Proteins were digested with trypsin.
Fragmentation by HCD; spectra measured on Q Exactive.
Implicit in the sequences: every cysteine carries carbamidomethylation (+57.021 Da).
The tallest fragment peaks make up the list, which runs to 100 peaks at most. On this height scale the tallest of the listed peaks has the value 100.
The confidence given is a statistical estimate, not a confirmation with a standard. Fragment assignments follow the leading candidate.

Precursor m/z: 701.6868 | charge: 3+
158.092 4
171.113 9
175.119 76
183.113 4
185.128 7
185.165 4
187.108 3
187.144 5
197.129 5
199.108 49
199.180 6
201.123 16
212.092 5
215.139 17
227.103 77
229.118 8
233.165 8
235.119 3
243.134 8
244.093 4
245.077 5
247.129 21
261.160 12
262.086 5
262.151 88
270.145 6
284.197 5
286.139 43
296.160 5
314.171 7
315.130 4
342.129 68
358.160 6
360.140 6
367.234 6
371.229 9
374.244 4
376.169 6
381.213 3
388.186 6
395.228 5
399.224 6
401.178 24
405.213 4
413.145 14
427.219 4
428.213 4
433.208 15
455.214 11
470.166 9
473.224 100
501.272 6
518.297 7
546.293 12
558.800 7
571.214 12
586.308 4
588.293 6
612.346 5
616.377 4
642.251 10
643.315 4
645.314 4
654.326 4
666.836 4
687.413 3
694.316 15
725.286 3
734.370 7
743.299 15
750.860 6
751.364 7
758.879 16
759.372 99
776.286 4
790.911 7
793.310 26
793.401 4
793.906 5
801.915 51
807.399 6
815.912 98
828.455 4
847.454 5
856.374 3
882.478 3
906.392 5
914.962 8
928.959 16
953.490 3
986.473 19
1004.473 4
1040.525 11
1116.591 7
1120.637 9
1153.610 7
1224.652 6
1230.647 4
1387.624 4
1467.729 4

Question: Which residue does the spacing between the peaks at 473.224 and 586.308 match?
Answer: The step is 113.084; leucine or isoleucine (L/I) has residue mass 113.084 and matches it.

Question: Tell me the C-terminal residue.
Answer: Leucine or isoleucine, L/I.

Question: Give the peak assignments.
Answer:
mz,ion
247.129,y2
376.169,y3
473.224,y4
586.308,y5
401.178,b3
793.310,b6
906.392,b7
588.293,b9^2+
645.314,b10^2+
759.372,b12^2+
815.912,b13^2+
928.959,b15^2+
986.473,b16^2+
229.118,y2-H2O
358.160,y3-H2O
455.214,y4-H2O
776.286,b6-NH3
1387.624,b11-NH3
694.316,b11-NH3^2+
750.860,b12-NH3^2+
807.399,b13-NH3^2+
342.129,int PED
751.364,b12-NH3^2+ isotope

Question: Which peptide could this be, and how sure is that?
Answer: REDYNDIIRNDIIPEDL - very strong, 99%

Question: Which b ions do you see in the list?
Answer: b3, b6, b7, b9, b10, b12, b13, b15 and b16.

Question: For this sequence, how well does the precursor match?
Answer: +5.0 ppm, based on a calculated m/z of 701.6833.

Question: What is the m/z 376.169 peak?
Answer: The ion observed at m/z 376.169 is y3. It represents the last 3 residues (EDL), charge 1+.